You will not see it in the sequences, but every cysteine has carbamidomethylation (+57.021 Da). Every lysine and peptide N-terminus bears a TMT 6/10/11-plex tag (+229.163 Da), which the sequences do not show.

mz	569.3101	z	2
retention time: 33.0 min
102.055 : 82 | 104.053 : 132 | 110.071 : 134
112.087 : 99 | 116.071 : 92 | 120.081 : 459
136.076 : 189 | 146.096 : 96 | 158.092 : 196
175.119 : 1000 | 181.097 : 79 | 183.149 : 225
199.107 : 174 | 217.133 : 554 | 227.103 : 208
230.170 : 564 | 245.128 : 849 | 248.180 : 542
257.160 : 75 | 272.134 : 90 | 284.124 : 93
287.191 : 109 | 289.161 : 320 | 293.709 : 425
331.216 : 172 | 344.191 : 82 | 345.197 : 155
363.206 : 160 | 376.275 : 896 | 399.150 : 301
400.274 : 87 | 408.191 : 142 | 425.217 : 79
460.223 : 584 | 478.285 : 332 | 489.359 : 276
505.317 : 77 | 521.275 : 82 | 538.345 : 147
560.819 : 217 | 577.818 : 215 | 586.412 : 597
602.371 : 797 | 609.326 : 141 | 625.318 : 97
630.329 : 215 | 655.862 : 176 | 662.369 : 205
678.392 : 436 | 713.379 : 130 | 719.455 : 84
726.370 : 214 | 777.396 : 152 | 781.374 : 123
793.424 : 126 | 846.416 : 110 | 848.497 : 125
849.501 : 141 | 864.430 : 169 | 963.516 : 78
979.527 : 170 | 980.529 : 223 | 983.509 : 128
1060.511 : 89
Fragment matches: 175.119 [y1+] | 460.223 [b2+] | 230.170 [tag ion] | 120.081 [F immonium] | 678.392 [y6+] | 630.329 [b4+] | 158.092 [y1-NH3+] | 864.430 [b6+] | 345.197 [b1+] | 777.396 [b5+] | 793.424 [y7+] | 846.416 [b6-H2O+] | 112.087 [R-NH3 immonium] | 344.191 [y3-NH3+] | 257.160 [y2-NH3+]
Call: DN(+0.98)GLFSVR [secure, 99%]
Mods: deamidation on N2 | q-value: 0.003

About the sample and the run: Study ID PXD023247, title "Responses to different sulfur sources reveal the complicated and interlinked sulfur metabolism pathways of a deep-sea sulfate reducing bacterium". The biological material was derived from Oceanidesulfovibrio marinus. Sample conditions: run type: fraction series; strain: CS1; material: cells. The peptides result from digestion with trypsin. Run on Q Exactive Plus, fragmented with HCD.